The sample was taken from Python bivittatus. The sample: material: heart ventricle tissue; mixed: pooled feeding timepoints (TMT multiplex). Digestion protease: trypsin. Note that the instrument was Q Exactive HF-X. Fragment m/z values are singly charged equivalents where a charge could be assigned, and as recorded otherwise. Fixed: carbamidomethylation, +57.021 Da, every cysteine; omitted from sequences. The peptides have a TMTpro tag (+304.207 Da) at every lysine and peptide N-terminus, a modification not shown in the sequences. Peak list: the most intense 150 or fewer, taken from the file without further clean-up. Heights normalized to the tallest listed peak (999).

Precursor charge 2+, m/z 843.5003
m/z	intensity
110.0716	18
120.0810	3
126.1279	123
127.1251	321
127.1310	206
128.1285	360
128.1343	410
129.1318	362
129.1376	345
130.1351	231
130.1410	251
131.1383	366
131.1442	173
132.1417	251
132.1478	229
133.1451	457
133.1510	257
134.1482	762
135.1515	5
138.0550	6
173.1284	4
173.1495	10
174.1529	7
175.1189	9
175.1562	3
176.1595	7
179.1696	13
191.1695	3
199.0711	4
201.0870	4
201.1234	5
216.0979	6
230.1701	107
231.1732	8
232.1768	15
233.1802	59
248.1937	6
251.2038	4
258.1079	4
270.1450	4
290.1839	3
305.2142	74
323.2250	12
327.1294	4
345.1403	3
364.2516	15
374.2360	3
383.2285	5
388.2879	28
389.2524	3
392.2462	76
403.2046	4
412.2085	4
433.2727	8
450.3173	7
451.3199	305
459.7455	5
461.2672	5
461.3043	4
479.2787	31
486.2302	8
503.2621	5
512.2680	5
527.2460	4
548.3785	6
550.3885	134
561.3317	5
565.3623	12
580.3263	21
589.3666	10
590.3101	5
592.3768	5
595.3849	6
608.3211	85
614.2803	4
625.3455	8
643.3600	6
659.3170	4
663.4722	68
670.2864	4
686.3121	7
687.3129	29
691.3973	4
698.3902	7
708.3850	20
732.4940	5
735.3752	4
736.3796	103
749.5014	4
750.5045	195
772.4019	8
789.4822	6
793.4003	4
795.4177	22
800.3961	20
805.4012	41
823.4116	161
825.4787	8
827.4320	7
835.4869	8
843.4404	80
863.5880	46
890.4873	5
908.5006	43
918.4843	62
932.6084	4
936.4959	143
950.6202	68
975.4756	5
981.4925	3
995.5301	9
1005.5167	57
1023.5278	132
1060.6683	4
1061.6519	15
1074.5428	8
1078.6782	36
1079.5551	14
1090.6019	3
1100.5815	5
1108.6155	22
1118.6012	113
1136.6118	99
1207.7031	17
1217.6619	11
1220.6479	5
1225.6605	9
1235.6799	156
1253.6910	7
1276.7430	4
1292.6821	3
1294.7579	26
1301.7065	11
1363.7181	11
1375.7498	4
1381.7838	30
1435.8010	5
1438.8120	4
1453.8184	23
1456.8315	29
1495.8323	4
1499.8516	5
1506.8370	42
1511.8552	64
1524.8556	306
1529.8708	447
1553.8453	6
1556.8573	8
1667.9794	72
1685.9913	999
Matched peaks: 451.3199 y_1 +K, 550.3885 y_2 +V, 663.4722 y_3 +L, 750.5045 y_4 +S, 863.5880 y_5 +I, 950.6202 y_6 +S, 1078.6782 y_7 +Q, 1294.7579 y_9 +SE, 392.2462 b_1 +S, 479.2787 b_2 +S, 608.3211 b_3 +E, 736.3796 b_4 +Q, 823.4116 b_5 +S, 936.4959 b_6 +I, 1023.5278 b_7 +S, 1136.6118 b_8 +L, 1235.6799 b_9 +V, 732.4940 y_4-H2O, 932.6084 y_6-H2O, 1060.6683 y_7-H2O, 1061.6519 y_7-NH3, 1276.7430 y_9-H2O, 461.2672 b_2-H2O, 590.3101 b_3-H2O, 805.4012 b_5-H2O, 918.4843 b_6-H2O, 1005.5167 b_7-H2O, 1118.6012 b_8-H2O, 1217.6619 b_9-H2O, 364.2516 a_1, 580.3263 a_3, 708.3850 a_4, 795.4177 a_5, 908.5006 a_6, 995.5301 a_7, 1108.6155 a_8, 1685.9913 parent, 173.1284 internal-SI-CO, 201.1234 internal-SI, 216.0979 internal-QS, 258.1079 internal-EQ, 327.1294 internal-SEQ-H2O, 345.1403 internal-SEQ, 305.2142 intact tag, 126.1279 tag reporter, 127.1251 tag reporter, 127.1310 tag reporter, 128.1285 tag reporter, 128.1343 tag reporter, 129.1318 tag reporter, 129.1376 tag reporter, 130.1351 tag reporter, 130.1410 tag reporter, 131.1383 tag reporter, 131.1442 tag reporter, 132.1417 tag reporter, 132.1478 tag reporter, 133.1451 tag reporter, 133.1510 tag reporter, 134.1482 tag reporter, 135.1515 tag reporter
Possible identities: {"SSEQSISLVK": "high"}
Mods: only the fixed ones
Formula: C61[13C]14H130N14[15N]4O24
Monoisotopic mass: 1684.9856 Da
Error: +0.2 ppm
Share of listed intensity explained: 82%
Backbone bonds with an ion: 9 of 9
Source protein: Complement component C6-like isoform X1 (LOC103059215, A0A9F2R9K7)
Position in protein: 436-445
Taxon: Python bivittatus
Observed mass: 1684.986 Da
Residues whose order the peaks leave open: none